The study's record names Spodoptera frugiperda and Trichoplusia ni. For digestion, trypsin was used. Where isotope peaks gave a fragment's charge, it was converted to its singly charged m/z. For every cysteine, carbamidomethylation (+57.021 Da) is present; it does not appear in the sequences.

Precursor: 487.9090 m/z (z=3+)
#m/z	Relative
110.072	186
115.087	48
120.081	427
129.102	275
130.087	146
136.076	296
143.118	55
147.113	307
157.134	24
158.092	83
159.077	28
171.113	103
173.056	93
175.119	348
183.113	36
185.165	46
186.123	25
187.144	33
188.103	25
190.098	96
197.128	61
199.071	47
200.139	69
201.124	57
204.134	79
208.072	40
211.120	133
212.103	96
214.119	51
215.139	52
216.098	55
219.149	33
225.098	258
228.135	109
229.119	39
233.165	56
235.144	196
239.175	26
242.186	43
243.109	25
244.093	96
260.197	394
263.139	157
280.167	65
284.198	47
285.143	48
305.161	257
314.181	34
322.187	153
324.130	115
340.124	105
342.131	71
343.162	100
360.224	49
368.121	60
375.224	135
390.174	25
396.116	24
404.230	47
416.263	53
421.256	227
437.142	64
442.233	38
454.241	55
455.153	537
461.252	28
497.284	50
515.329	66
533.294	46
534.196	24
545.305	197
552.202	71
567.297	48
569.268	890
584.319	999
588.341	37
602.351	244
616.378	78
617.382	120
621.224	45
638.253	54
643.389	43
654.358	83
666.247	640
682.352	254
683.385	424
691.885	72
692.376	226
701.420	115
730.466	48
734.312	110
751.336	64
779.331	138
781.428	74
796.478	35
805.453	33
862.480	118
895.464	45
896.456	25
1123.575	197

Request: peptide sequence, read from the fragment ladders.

A precursor at m/z 487.9090 with charge 3+ means a neutral mass of 1460.705 Da.

Reading from the C-terminal end, the y series starts at water plus a proton (19.018):
y1 175.119: +156.101 = R
y2 322.187: +147.068 = F
y3 421.256: +99.069 = V
y4 584.319: +163.063 = Y
y5 683.385: +99.066 = V
y6 796.478: +113.093 = L/I
What is left from the last y ion to MH+: 665.23 = an unresolved gap

b-ion ladder, read starting at the N-terminus, from a single proton (1.007):
b2 225.098: +224.091 = possibly H + S
b3 340.124: +115.026 = D
b4 455.153: +115.029 = D
b5 552.202: +97.049 = P
b6 666.247: +114.045 = N
b7 779.331: +113.084 = L/I

So far the sequence reads [224.091 Da]DDPNLVYVFR, with masses in place of the unread parts. Any L could be I.

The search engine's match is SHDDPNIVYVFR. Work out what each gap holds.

Gap 224.091 -> SH (224.091)
The whole peptide comes to 1460.705 Da, against 1460.705 measured.

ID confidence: very strong, 99%
Peak annotations:
  110.072 Imm-H
  120.081 Imm-F
  136.076 Imm-Y
  158.092 y1-NH3
  175.119 y1
  200.139 int(NI-CO)
  212.103 int(PN)
  225.098 b2
  228.135 int(NI)
  235.144 int(VY-CO)
  263.139 int(VY)
  305.161 y2-NH3
  322.187 y2
  340.124 b3
  368.121 int(HDD)
  390.174 b7²⁺
  404.230 y3-NH3
  421.256 y3
  437.142 b4-H2O
  455.153 b4
  534.196 b5-H2O
  552.202 b5
  567.297 y4-NH3
  584.319 y4
  638.253 a6
  666.247 b6
  683.385 y5
  751.336 a7
  779.331 b7
  796.478 y6